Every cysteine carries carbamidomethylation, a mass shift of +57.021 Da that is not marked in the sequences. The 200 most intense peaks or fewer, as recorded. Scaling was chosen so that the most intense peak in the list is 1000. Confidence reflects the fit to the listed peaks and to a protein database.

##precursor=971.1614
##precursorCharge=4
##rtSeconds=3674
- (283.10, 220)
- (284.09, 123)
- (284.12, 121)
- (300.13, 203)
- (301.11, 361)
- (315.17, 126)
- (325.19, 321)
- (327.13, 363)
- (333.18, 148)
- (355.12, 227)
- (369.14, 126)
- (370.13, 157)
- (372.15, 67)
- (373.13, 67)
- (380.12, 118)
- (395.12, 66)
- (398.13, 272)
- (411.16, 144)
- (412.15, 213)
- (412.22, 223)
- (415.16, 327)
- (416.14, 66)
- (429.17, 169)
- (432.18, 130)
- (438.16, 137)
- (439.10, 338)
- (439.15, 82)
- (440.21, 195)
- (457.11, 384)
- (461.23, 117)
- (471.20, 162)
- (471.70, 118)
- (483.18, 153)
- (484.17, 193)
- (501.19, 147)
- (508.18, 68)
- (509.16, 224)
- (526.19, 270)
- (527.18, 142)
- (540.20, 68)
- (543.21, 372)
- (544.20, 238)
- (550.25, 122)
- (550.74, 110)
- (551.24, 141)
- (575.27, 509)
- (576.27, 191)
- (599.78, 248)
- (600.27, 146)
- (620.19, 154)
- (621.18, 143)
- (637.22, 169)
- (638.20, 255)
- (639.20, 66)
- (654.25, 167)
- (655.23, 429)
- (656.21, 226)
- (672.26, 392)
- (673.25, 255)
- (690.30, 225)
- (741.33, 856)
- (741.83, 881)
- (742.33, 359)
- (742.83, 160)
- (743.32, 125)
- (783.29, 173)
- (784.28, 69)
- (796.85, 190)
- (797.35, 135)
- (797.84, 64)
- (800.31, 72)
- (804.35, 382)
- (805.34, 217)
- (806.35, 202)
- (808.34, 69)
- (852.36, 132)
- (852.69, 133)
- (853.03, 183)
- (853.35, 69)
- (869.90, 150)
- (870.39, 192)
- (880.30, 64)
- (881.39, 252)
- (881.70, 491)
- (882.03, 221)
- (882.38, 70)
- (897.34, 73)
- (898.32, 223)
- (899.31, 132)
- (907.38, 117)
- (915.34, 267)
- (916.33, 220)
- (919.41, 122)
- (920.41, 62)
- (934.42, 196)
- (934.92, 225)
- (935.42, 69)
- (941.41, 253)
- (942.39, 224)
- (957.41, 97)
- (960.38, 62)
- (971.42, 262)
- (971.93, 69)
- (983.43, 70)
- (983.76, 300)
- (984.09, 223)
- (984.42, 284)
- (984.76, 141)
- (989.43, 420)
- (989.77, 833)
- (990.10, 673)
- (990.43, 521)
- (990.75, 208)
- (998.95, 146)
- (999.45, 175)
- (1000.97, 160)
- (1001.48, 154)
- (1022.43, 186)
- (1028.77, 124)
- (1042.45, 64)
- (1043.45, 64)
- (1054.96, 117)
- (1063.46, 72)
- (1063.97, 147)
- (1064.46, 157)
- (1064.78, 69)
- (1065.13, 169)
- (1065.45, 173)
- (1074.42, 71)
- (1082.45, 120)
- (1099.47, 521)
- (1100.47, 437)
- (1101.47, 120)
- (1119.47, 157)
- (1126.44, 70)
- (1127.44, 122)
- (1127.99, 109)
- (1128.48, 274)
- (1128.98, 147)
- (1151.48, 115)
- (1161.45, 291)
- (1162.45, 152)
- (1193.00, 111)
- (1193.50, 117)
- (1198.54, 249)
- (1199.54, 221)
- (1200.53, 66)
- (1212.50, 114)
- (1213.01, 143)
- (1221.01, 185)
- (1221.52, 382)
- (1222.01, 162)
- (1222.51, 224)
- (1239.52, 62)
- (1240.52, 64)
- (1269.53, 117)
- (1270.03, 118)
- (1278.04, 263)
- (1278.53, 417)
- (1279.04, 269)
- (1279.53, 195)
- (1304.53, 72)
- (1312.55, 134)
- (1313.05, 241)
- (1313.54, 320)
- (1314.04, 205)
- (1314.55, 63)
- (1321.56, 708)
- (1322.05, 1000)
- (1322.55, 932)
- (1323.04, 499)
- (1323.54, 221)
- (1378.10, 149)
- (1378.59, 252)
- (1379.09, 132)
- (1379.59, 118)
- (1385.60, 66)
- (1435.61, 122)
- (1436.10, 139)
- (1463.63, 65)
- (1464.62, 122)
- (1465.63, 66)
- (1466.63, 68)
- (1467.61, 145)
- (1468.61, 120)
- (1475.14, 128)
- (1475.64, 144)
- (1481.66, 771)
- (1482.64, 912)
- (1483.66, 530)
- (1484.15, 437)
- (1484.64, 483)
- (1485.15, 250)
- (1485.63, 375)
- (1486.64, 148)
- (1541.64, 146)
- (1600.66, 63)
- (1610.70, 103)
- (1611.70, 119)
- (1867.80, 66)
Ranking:
1. DQGNQEQDPNISNGEEEEEKEPGEVGTHNDNQEGK with an M+1 precursor, about even, 50%
2. DQGNQEQDPN(deam)ISNGEEEEEKEPGEVGTHNDNQEGK, less likely, 35%
Either deamidation, or the instrument picked a heavier isotope.
Precursor neutral mass: 3880.616 Da (M+1 peak)
Labelled peaks (first sequence): y24^2 isotope = 1322.05, y24^2 2nd isotope = 1322.55, y14^2 isotope = 741.83, y14^2 = 741.33, y27^3 isotope = 989.77, y14 = 1481.66, y24^2 = 1321.56, y27^3 2nd isotope = 990.10, y10 = 1099.47, y5 = 575.27, y24^2 3rd isotope = 1323.04, b6-NH3 = 655.23, y27^3 = 989.43, b6 = 672.26, b11-H2O = 1221.52, y7 = 804.35, b5 = 543.21, DPN internal = 327.13, b3 = 301.11, y14^2 2nd isotope = 742.33, b4 = 415.16, PNI internal = 325.19, y20^2 isotope = 1128.48, b4-NH3 = 398.13, b5-NH3 = 526.19, b8 = 915.34, y23^2 = 1278.04, y8 = 941.41, y11 = 1198.54, y11^2 = 599.78, y24-NH3^2 = 1313.05, EQD-H2O internal = 355.12, y17^2 isotope = 934.92, y6 = 690.30, PNIS internal = 412.22, b8-NH3 = 898.32, y11 isotope = 1199.54, b3-H2O = 283.10, QGN internal = 300.13, y17^2 = 934.42, DPNI internal = 440.21, y16^2 isotope = 870.39, y15-H2O^2 = 796.85, y22^2 = 1221.01, y23^3 2nd isotope = 853.03, y18^2 isotope = 999.45, b7-NH3 = 783.29, GNQE internal = 429.17, b6-H2O = 654.25, y8^2 = 471.20, y14^2 3rd isotope = 742.83, y19^2 2nd isotope = 1064.46, y20-NH3^2 = 1119.47, y16^2 = 869.90, y25^2 = 1378.10, y3 = 333.18, y20^2 2nd isotope = 1128.98, QEQD internal = 501.19, y19^2 isotope = 1063.97, y18^2 = 998.95, y27-NH3^2 isotope = 1475.64, y22-NH3^2 isotope = 1213.01, y15-H2O^2 isotope = 797.35, y24-H2O^2 = 1312.55, y23^3 isotope = 852.69, y23^3 = 852.36, y27-NH3^2 = 1475.14, y3-H2O = 315.17, b3-NH3 = 284.09, b20-NH3^2 = 1127.44, y14-NH3 = 1464.62, y10^2 = 550.25, EPG internal = 284.12, y10-NH3 = 1082.45, y15 isotope = 1611.70, y23-NH3^2 isotope = 1270.03, y23-NH3^2 = 1269.53, y4 = 461.23, y19-NH3^2 = 1054.96, y22-NH3^2 = 1212.50, y20^2 = 1127.99, y15 = 1610.70, b8-H2O = 897.34, y19^2 = 1063.46, b7 = 800.31, b10 = 1126.44, y17^2 2nd isotope = 935.42, y14-NH3 2nd isotope = 1466.63, EQD internal = 373.13, NQE internal = 372.15, y14-NH3 isotope = 1465.63, y14-H2O = 1463.63, y9 isotope = 1043.45, y9 = 1042.45, b22-NH3^2 = 1240.52, b11 = 1239.52

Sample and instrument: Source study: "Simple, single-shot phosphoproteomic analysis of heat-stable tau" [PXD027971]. Species listed for the study: Macaca mulatta and Rattus norvegicus. Sample conditions: material: dorsolateral prefrontal cortex; time: 28.6 years of age; age group: aged; extract: heat-stable fraction, TiO2 phosphopeptide enrichment. Digestion: trypsin. The mass spectrometer used for acquisition was Q Exactive.